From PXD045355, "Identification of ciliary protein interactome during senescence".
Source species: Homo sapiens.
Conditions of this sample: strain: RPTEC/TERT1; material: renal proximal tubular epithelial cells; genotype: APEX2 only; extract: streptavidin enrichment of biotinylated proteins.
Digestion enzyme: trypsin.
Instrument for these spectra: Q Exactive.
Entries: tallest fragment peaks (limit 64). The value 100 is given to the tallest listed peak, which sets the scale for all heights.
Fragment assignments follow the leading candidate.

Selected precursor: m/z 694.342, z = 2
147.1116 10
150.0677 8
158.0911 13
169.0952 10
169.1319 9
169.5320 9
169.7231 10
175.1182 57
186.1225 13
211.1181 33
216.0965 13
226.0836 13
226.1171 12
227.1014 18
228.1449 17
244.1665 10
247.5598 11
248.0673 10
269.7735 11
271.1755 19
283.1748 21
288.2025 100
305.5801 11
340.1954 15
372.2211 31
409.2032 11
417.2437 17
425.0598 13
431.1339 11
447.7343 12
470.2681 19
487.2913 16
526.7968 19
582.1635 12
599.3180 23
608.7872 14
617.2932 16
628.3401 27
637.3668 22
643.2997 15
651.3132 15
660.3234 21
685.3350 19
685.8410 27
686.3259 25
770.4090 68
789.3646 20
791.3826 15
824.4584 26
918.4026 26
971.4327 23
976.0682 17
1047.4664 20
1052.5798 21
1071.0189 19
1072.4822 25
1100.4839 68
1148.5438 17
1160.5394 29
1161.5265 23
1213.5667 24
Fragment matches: y1 at 175.1182 | y2 at 288.2025 | y3 at 417.2437 | y5 at 660.3234 | y6 at 789.3646 | y7 at 918.4026 | y8 at 1047.4664 | y9 at 1160.5394 | b2 at 228.1449 | b4 at 470.2681 | b5 at 599.3180 | b8 at 971.4327 | b9 at 1100.4839 | b10 at 1213.5667 | y1-NH3 at 158.0911 | y2-NH3 at 271.1755 | y5-NH3 at 643.2997 | b2-NH3 at 211.1181 | a9 at 1072.4822 | precursor-H2O²⁺ at 685.3350 | precursor-NH3²⁺ at 685.8410
Proposed peptide: ARLEEENEELR
Chance of being right: 0.99
Formula: C56H94N18O23
Calculated monoisotopic mass: 1386.6739 Da
Cleavages seen: 8 of 10
Organism: Homo sapiens
Measured neutral mass: 1386.669 Da
Order taken from the database: A1-R2, N7-E8